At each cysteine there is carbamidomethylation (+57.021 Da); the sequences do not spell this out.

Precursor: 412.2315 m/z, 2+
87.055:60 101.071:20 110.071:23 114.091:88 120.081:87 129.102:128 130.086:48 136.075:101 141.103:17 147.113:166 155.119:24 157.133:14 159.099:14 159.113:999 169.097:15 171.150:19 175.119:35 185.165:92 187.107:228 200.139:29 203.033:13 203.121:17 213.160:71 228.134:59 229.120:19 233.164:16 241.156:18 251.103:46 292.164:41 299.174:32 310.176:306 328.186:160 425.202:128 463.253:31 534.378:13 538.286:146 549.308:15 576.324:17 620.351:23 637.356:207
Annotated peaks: 129.102 (y1-H2O+); 130.086 (y1-NH3+); 136.075 (Y immonium); 147.113 (y1+); 159.113 (a2+); 169.097 (b2-H2O+); 185.165 (VL-CO internal); 187.107 (b2+); 213.160 (VL internal); 229.120 (LD internal); 292.164 (y2-H2O+); 310.176 (y2+); 328.186 (VLD internal); 425.202 (y3+); 538.286 (y4+); 637.356 (y5+)
Proposed peptides:
1. SVVLDYK | 99%
PTMs: none
Molecular formula: C38H62N8O12
Theoretical neutral mass: 822.4487 Da
Error: -0.3 ppm
Backbone bonds with an ion: 5 of 6
Protein match: Extra-cytoplasmatic solute receptor (bug, Q1LFC4)
Residues: 91-97
Precursor neutral mass: 822.448 Da
Stretches of unproven order: S1-V2

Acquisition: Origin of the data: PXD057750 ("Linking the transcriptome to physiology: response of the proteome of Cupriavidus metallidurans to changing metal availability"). Sampled organism(s): Cupriavidus metallidurans CH34. Experimental condition: medium: Tris-buffered mineral salt medium with sodium gluconate. Protease: trypsin. MS/MS on Orbitrap Exploris 480, fragmentation by HCD.